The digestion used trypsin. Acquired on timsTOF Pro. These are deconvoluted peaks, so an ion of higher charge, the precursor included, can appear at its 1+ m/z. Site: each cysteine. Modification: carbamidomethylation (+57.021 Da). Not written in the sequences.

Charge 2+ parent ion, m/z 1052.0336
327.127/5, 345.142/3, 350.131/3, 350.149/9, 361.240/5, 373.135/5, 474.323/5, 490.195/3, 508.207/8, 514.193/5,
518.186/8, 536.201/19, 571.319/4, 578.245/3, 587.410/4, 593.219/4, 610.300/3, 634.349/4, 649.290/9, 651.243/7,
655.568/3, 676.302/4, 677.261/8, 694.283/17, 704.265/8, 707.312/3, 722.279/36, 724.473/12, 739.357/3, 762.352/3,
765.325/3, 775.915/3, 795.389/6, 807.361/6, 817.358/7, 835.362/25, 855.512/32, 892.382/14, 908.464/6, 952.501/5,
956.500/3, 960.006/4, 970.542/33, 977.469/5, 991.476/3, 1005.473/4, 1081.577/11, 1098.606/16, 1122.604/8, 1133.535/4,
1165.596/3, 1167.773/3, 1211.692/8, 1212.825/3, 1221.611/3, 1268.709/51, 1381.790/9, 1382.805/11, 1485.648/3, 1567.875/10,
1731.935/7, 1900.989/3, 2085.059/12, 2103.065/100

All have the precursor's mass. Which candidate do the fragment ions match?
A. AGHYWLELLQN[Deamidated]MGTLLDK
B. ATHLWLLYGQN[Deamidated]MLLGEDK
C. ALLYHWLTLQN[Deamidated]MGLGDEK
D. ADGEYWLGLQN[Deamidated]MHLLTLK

ADGEYWLGLQN[Deamidated]MHLLTLK, option D. b and y ions matched in the spectrum: 0 for A, 0 for B, 0 for C and 18 for D.

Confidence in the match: 99%
Peak labels: a4 345.142 | int YW 350.149 | y3 361.240 | b4 373.135 | y4 474.323 | a5 508.207 | b5-18 518.186 | b5 536.201 | y5 587.410 | a6 694.283 | b6-18 704.265 | b6 722.279 | y6 724.473 | y13-17^2 775.915 | b7-18 817.358 | b7 835.362 | y7 855.512 | b8 892.382 | y8 970.542 | a9 977.469 | b9 1005.473 | y9-17 1081.577 | y9 1098.606 | b10 1133.535 | y10 1211.692 | y11 1268.709 | y12 1381.790 | y12+i 1382.805 | y13 1567.875 | p 2103.065